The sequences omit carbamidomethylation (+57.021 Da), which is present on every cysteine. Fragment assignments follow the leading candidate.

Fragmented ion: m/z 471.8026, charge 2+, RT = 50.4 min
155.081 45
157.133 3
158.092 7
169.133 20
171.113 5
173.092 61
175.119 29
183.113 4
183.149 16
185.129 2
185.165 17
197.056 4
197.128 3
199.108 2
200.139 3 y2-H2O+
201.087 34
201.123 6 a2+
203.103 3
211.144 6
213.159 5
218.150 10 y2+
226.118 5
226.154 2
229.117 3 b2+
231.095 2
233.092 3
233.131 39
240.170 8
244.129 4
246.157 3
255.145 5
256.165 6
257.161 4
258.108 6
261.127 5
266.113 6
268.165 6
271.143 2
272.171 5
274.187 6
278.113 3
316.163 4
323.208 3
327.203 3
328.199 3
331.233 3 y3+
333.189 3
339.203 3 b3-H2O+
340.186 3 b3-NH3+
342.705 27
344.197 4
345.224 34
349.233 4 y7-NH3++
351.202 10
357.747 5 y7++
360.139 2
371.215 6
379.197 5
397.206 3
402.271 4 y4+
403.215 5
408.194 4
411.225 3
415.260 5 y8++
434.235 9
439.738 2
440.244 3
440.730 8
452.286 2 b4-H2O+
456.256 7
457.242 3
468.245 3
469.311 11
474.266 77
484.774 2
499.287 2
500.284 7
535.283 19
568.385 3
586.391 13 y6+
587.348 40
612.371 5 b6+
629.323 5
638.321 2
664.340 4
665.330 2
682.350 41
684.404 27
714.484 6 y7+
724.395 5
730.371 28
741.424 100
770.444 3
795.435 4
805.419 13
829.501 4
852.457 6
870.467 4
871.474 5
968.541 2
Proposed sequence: LDKLAAIAK
Confidence in the match: 90%
Other contenders: none close
Molecular formula: C43H79N11O12
Intensity explained: 7%
Backbone bonds with an ion: 6 of 8
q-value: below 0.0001
Measured neutral mass: 941.591 Da
Probable second peptide in the scan: AEGPIEAVR (2+), giving 175.119 = y1+, 201.087 = b2+, 258.108 = b3+, 274.187 = y2+, 345.224 = y3+, 468.245 = b5+, 474.266 = y4+, 587.348 = y5+, 684.404 = y6+, 741.424 = y7+, 870.467 = y8+

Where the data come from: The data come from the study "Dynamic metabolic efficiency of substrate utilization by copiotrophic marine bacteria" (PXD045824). Species listed for the study: Alteromonas macleodii and Ruegeria pomeroyi DSS-3. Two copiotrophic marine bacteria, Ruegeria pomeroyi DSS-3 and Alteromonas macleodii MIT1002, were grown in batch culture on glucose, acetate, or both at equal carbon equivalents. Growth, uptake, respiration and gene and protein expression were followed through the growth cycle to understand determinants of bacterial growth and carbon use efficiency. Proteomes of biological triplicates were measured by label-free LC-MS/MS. Recorded for this sample: strain: DSS-3; material: cells; medium: acetate. The proteins were cleaved with trypsin. What were the spectra measured on? Orbitrap Fusion.